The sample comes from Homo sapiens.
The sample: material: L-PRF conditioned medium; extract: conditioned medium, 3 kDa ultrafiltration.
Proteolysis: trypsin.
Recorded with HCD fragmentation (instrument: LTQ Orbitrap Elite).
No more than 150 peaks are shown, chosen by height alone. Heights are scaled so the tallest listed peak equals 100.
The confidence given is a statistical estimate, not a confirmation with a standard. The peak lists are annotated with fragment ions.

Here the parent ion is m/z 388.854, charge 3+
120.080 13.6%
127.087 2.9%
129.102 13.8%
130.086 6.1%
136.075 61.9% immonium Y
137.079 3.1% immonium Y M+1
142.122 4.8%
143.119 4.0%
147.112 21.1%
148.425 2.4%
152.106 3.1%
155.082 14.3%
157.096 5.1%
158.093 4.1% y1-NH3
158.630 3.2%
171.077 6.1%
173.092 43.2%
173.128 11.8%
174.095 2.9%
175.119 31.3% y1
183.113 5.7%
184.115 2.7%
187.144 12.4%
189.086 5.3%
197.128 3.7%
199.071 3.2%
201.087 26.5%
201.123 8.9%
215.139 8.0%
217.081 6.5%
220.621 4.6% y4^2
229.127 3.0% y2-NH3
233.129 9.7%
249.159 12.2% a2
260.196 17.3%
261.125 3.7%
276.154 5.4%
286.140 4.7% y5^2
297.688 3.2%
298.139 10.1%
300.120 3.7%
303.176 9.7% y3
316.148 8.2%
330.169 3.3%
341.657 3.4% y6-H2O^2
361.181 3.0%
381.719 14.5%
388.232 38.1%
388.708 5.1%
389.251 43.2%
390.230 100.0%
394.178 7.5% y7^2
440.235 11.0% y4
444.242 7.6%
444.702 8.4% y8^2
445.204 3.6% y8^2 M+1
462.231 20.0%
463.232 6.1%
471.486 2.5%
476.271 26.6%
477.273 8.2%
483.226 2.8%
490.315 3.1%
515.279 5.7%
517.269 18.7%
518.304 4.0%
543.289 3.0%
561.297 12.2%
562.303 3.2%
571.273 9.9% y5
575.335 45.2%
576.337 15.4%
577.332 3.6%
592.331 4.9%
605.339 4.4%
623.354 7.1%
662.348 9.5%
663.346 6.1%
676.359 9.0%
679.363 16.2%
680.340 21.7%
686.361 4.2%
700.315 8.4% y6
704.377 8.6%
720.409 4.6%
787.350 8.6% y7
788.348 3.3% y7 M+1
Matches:
1. YLTSEMHGAR | secure
PTMs: none
Molecular formula: C49H77N15O16S
Monoisotopic mass: 1163.5393 Da
Matched intensity: 20%
Bonds covered: 7 of 9
Protein match: von Willebrand factor (VWF, P04275)
Position in protein: 1780-1789
Organism: Homo sapiens
Neutral mass: 1163.540 Da
Stretches of unproven order: Y1-L2, G8-A9